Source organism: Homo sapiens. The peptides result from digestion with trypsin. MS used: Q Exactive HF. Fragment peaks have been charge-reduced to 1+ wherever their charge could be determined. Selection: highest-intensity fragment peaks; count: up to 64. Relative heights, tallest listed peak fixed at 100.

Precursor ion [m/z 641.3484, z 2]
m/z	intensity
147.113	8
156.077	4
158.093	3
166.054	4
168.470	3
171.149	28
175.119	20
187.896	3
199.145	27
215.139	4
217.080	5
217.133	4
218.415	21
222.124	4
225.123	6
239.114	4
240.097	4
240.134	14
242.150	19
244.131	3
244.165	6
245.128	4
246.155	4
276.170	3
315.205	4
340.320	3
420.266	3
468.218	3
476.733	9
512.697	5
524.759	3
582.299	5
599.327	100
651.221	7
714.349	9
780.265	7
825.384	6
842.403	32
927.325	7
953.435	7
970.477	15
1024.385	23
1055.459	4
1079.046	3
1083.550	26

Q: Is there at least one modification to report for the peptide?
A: No, there is none to report.

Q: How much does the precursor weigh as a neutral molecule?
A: From (m/z − 1.00728) × 2 we get 1280.682 Da.

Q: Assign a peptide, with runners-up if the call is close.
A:
- VVLQQDPQQAR: 99%

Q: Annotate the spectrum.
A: 158.093 y1-NH3+, 171.149 a2+, 175.119 y1+, 199.145 b2+, 242.150 LQ internal, 246.155 y2+, 476.733 y8-H2O++, 582.299 y5-NH3+, 599.327 y5+, 714.349 y6+, 825.384 y7-NH3+, 842.403 y7+, 953.435 y8-NH3+, 970.477 y8+, 1083.550 y9+